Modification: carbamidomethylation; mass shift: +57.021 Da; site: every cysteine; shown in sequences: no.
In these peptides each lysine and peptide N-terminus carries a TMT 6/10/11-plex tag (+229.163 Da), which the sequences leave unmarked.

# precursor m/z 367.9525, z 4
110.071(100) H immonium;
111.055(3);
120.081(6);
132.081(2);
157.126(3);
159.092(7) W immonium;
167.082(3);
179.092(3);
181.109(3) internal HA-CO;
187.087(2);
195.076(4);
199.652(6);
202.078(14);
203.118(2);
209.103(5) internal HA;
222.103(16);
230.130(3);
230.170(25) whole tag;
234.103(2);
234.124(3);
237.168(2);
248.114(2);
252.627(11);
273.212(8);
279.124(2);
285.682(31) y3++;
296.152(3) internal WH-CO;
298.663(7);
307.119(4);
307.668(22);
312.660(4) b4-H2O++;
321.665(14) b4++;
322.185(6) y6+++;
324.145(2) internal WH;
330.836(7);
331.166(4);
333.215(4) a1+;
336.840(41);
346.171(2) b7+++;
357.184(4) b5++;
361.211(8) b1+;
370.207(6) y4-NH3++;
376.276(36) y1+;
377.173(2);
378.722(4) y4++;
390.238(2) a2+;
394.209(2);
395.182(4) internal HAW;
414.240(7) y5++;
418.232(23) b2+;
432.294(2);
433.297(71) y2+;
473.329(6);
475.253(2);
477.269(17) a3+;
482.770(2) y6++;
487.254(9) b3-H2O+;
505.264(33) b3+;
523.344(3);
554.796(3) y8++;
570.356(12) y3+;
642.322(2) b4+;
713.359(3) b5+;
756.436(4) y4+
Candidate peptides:
#1 MGSHAWHGK [secure, 99%]
Molecular formula: C60[13C]8H103N17[15N]2O15S | Calculated monoisotopic mass: 1467.7811 Da | Precursor error: -0.1 ppm | Intensity explained: 69% | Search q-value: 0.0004 | Precursor neutral mass: 1467.781 Da | Cleavage: one end was not made by the enzyme | Residues the ladder does not order: none

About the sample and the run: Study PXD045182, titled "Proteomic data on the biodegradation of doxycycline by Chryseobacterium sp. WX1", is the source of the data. The sample was obtained from Chryseobacterium sp. P567. Experimental condition: strain: WX1; material: cells; time: 24 h; medium: doxycycline degradation medium. Cleaved with trypsin. Instrument used: Orbitrap Exploris 480. Fragmentation used: HCD.